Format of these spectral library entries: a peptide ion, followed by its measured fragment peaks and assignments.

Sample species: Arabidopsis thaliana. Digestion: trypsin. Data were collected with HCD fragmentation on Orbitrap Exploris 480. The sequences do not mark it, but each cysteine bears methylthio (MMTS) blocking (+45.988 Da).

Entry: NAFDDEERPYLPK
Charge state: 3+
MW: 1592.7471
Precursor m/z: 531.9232
Ion m/z | relative abundance | ion
----- | ----- | -----
120.0810 | 49 | Imm-F
129.1025 | 25 | y1-H2O
141.0661 | 22 | 
147.1131 | 20 | y1
158.0927 | 63 | a2
169.1339 | 13 | 
173.1287 | 5 | 
175.1193 | 9 | 
183.1496 | 11 | 
186.0878 | 21 | b2
191.1183 | 7 | 
197.1290 | 12 | 
199.1810 | 52 | 
211.1446 | 22 | 
226.1555 | 23 | y2-H2O
227.1758 | 14 | 
227.2958 | 7 | 
229.0976 | 21 | 
232.1409 | 7 | 
244.1662 | 100 | y2
257.0926 | 7 | 
271.1085 | 10 | 
299.1033 | 5 | 
377.2295 | 29 | 
423.2355 | 5 | 
451.7599 | 9 | y7++
456.7123 | 11 | 
510.2934 | 8 | 
516.2805 | 8 | y8++
520.5726 | 17 | 
554.7737 | 13 | 
573.7945 | 19 | y9++
598.2896 | 11 | 
602.2340 | 8 | 
631.3066 | 47 | y10++
636.3509 | 11 | 
648.8138 | 6 | 
656.3999 | 5 | 
658.7771 | 8 | 
676.2913 | 7 | 
704.8423 | 34 | y11++
737.3853 | 11 | 
740.3591 | 8 | y12++
745.3442 | 5 | 
748.8735 | 7 | 
753.4521 | 44 | 
765.3898 | 13 | 
775.3593 | 9 | 
816.4255 | 7 | 
836.4277 | 85 | 
852.5239 | 7 | 
903.4201 | 10 | 
905.3626 | 5 | 
912.4180 | 8 | 
949.4963 | 6 | 
990.4537 | 12 | 
1018.4493 | 24 | 
1052.4347 | 8 | 
1108.5411 | 8 | 
1137.5238 | 17 | 
1146.5796 | 5 | y9
1165.5181 | 33 | 
1236.5615 | 6 | 
1261.6074 | 6 | y10
P(correct): 0.99

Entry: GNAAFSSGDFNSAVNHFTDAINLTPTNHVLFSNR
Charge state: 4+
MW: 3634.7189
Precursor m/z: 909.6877
Ion m/z | relative abundance | ion
----- | ----- | -----
120.0811 | 34 | Imm-F
127.0507 | 5 | 
129.1027 | 7 | 
130.0657 | 6 | 
136.0762 | 9 | 
155.0460 | 6 | b2-NH3
172.0723 | 48 | b2
175.1198 | 7 | y1
191.1186 | 7 | internal AF-CO
198.0884 | 7 | 
207.1139 | 5 | internal FS-CO
217.0983 | 5 | internal FS-H2O
219.1135 | 4 | internal AF
227.2883 | 28 | 
227.3050 | 22 | 
228.1359 | 6 | internal IN
235.1091 | 5 | internal FS
243.1098 | 65 | b3
269.1253 | 26 | 
286.1531 | 5 | a4
297.1206 | 19 | b4-NH3
314.1471 | 22 | b4
345.1571 | 8 | 
376.1954 | 6 | y3
416.1941 | 10 | 
433.2210 | 8 | a5
436.7400 | 6 | y7++
444.1905 | 6 | b5-NH3
461.2151 | 6 | b5
523.2639 | 8 | y4
584.3043 | 5 | y10-NH3++
592.8134 | 46 | y10++
636.3499 | 19 | y5
643.3397 | 13 | y11++
735.4163 | 9 | y6
756.9016 | 10 | y13++
768.4394 | 9 | 
775.8364 | 5 | 
849.3629 | 5 | 
857.1117 | 5 | 
872.4764 | 10 | y7
943.8123 | 7 | y25+++
1001.1598 | 6 | y27+++
1001.4954 | 18 | y27+++ M+1
1025.1661 | 5 | 
1030.1747 | 8 | y28+++
1047.8364 | 5 | 
1053.5089 | 5 | 
1059.1838 | 14 | y29+++
1087.5680 | 5 | y9
1103.2018 | 7 | 
1108.2115 | 6 | y30+++
1156.5852 | 9 | 
1167.5985 | 6 | y10-NH3
1184.6190 | 100 | y10
1206.1183 | 6 | 
1241.6420 | 6 | 
1285.1542 | 6 | 
1285.6689 | 29 | y11
1342.1686 | 5 | 
1398.7622 | 7 | y12
1512.7932 | 13 | y13
1550.6803 | 5 | 
1603.9756 | 5 | 
P(correct): 0.99

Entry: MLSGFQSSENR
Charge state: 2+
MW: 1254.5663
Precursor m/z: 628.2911
Ion m/z | relative abundance | ion
----- | ----- | -----
120.0811 | 14 | Imm-F
129.1026 | 5 | 
130.0866 | 2 | 
136.0761 | 2 | 
145.0612 | 2 | internal SG
146.0638 | 4 | 
147.1130 | 3 | 
169.1341 | 2 | 
172.1160 | 19 | 
173.1293 | 2 | internal LS-CO
174.0588 | 2 | 
175.1196 | 5 | y1
177.1026 | 2 | 
189.0697 | 2 | 
189.0878 | 2 | internal SE-CO
199.0723 | 2 | internal SE-H2O
201.1238 | 3 | internal LS
216.0988 | 2 | internal QS
217.0824 | 2 | internal SE
217.1375 | 83 | a2
227.2986 | 5 | 
245.1325 | 20 | b2
258.1461 | 3 | internal LSG
272.1362 | 2 | y2-NH3
276.1349 | 2 | internal FQ
284.1617 | 2 | 
289.1626 | 9 | y2
292.1302 | 6 | internal SGF
332.1649 | 5 | b3
343.2353 | 2 | 
344.2383 | 4 | 
347.1789 | 2 | 
351.6628 | 2 | y6-H2O++
371.1755 | 2 | b4-H2O
377.2188 | 1 | 
389.1863 | 2 | b4
407.1977 | 2 | 
418.2055 | 3 | y3
420.1890 | 2 | internal SGFQ
425.6897 | 2 | y7-NH3++
431.2703 | 2 | 
432.2721 | 3 | 
497.2238 | 2 | y9-H2O++
505.2378 | 9 | y4
508.2593 | 2 | 
553.7674 | 2 | y10-H2O++
575.2429 | 2 | y5-NH3
592.2697 | 29 | y5
702.3166 | 4 | y6-H2O
703.3016 | 8 | y6-NH3
720.3287 | 28 | y6
850.3806 | 2 | 
867.3984 | 13 | y7
907.3970 | 2 | y8-NH3
924.4187 | 29 | y8
965.9244 | 2 | 
967.4462 | 1 | 
993.4439 | 5 | y9-H2O
994.4333 | 5 | y9-NH3
1011.4513 | 100 | y9
1021.4387 | 2 | 
1104.5028 | 2 | 
1106.5187 | 2 | y10-H2O
1124.5353 | 9 | y10
P(correct): 0.99

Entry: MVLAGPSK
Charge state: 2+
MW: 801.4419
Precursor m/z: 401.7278
Ion m/z | relative abundance | ion
----- | ----- | -----
120.0812 | 3 | 
127.0870 | 2 | internal GP-CO
128.0710 | 5 | 
129.0663 | 8 | internal AG
129.1027 | 9 | y1-H2O
130.0866 | 3 | y1-NH3
133.0612 | 31 | 
141.1026 | 5 | 
145.0974 | 4 | 
147.1133 | 8 | y1
155.0819 | 2 | internal GP
157.0978 | 3 | 
158.0927 | 3 | 
158.1003 | 32 | 
169.0980 | 3 | 
175.1195 | 12 | 
185.1287 | 2 | internal LA
185.1652 | 4 | 
201.1242 | 5 | 
203.1219 | 100 | a2
209.0564 | 4 | 
216.1352 | 3 | y2-H2O
226.0829 | 4 | 
226.1196 | 2 | internal AGP
227.0670 | 8 | 
227.2959 | 8 | 
229.1188 | 3 | 
231.1169 | 26 | b2
234.1460 | 3 | y2
240.0989 | 3 | 
242.1144 | 3 | internal GPS
244.0936 | 10 | 
266.0781 | 3 | 
278.1149 | 3 | 
284.0887 | 2 | 
288.2038 | 40 | 
295.1416 | 3 | 
301.1152 | 3 | 
313.1877 | 5 | y3-H2O
331.1984 | 20 | y3
335.1893 | 2 | 
340.6732 | 2 | 
354.6692 | 3 | 
370.2096 | 4 | y4-H2O
388.2201 | 36 | y4
404.2516 | 3 | 
418.2060 | 2 | 
430.2780 | 6 | 
441.2472 | 2 | y5-H2O
459.2573 | 35 | y5
502.2997 | 3 | 
503.3205 | 5 | 
537.3064 | 3 | 
543.3633 | 3 | 
544.3657 | 5 | 
554.3333 | 3 | y6-H2O
559.3213 | 40 | 
572.3416 | 75 | y6
574.3208 | 3 | 
633.3403 | 7 | 
670.3549 | 7 | 
671.4107 | 21 | y7
689.3489 | 5 | 
704.3773 | 7 | 
P(correct): 0.99

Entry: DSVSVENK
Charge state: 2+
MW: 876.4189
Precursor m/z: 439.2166
Ion m/z | relative abundance | ion
----- | ----- | -----
129.0660 | 2 | 
129.1027 | 29 | y1-H2O
130.0503 | 15 | 
130.0867 | 5 | y1-NH3
139.0506 | 2 | 
141.1029 | 3 | 
143.0819 | 8 | 
147.1134 | 12 | y1
156.0773 | 8 | 
157.0613 | 7 | 
159.1133 | 28 | internal SV-CO
169.0974 | 2 | internal SV-H2O
173.1293 | 2 | 
175.0719 | 54 | a2
184.0723 | 5 | 
185.0565 | 9 | b2-H2O
187.1083 | 23 | internal SV
189.0878 | 3 | 
203.0669 | 32 | b2
209.0927 | 2 | 
217.0827 | 4 | 
226.0826 | 3 | internal EN-H2O
226.1194 | 9 | 
227.2916 | 3 | 
229.1190 | 3 | internal VE
238.1190 | 2 | 
239.1032 | 2 | 
243.1461 | 4 | y2-H2O
244.0937 | 4 | internal EN
244.1303 | 10 | y2-NH3
256.1299 | 12 | 
261.1566 | 44 | y2
268.1668 | 3 | 
274.1406 | 3 | a3
284.1250 | 18 | b3-H2O
302.1351 | 2 | b3
316.1509 | 7 | internal SVE
337.1521 | 7 | 
338.1891 | 2 | y6++
343.1627 | 2 | internal VEN
347.2303 | 2 | 
353.1471 | 2 | 
355.1621 | 7 | 
371.1571 | 5 | b4-H2O
372.1887 | 25 | y3-H2O
373.1680 | 3 | 
389.1689 | 3 | b4
390.1995 | 20 | y3
430.1947 | 3 | internal SVEN
448.2779 | 2 | 
460.2529 | 2 | 
489.2682 | 18 | y4
519.3165 | 6 | 
541.2633 | 3 | 
558.2892 | 4 | y5-H2O
559.2708 | 3 | y5-NH3
576.3004 | 100 | y5
648.3587 | 4 | 
657.3583 | 2 | y6-H2O
658.3471 | 2 | y6-NH3
675.3691 | 27 | y6
735.3900 | 13 | 
762.4020 | 2 | y7
772.3836 | 2 | 
P(correct): 0.99